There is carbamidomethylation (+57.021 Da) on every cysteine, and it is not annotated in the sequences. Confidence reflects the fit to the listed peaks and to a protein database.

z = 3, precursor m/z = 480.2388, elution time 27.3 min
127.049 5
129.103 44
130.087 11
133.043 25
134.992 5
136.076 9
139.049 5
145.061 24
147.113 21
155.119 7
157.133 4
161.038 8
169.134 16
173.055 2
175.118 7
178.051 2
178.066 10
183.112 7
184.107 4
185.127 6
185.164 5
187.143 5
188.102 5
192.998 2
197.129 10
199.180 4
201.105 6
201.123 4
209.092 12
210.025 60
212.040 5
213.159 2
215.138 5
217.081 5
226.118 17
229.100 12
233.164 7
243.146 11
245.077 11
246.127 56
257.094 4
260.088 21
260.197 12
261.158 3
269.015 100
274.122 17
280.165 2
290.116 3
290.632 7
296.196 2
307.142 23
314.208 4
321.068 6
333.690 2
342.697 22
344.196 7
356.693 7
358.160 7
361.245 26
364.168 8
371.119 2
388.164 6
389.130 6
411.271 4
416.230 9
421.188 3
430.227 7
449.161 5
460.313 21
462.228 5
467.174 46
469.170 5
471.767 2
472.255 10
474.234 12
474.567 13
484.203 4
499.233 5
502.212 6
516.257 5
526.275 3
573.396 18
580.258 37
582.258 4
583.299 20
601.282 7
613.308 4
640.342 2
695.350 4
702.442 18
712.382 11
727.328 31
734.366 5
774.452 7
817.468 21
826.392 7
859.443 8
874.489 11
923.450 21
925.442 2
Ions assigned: 147.113 y1 +K, 307.142 y2 +C, 467.174 y3 +C, 580.258 y4 +L, 290.632 y4^2, 727.328 y5 +F, 364.168 y5^2, 826.392 y6 +V, 923.450 y7 +P, 462.228 y7^2, 526.275 y8^2 +K, 583.299 y9^2 +N, 274.122 b2 +CL, 388.164 b3 +N, 516.257 b4 +K, 613.308 b5 +P, 712.382 b6 +V, 356.693 b6^2, 859.443 b7 +F, 430.227 b7^2, 129.103 y1-H2O, 130.087 y1-NH3, 290.116 y2-NH3, 449.161 y3-H2O, 499.233 b4-NH3, 695.350 b6-NH3, 133.043 a1, 246.127 a2, 474.234 p-H2O^3, 474.567 p-NH3^3, 344.196 int PVF, 421.188 int FLC
Interpretation: CLNKPVFLCCK, probability 99%
Modifications: only the fixed ones
Formula: C62H103N17O16S3
Theoretical neutral mass: 1437.6931 Da
Precursor error: +1.0 ppm
Explained intensity: 41%
Bonds covered: 9 of 10
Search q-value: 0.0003
From protein: B box-type domain-containing protein (DDB_G0283255, Q54RD1)
Residues whose order the peaks leave open: C1-L2

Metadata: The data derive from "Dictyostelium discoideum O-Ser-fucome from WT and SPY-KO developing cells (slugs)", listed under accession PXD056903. Sample: Dictyostelium discoideum. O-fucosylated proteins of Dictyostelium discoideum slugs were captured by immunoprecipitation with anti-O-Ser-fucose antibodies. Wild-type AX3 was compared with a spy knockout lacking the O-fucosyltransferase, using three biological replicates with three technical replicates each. The sample: strain: AX3; genotype: wild type; treatment: immunoprecipitation with anti-O-Ser-fucose antibody; extract: anti-FOS immunoprecipitate. enzyme=trypsin. How were the spectra acquired? On Q Exactive Plus, using HCD.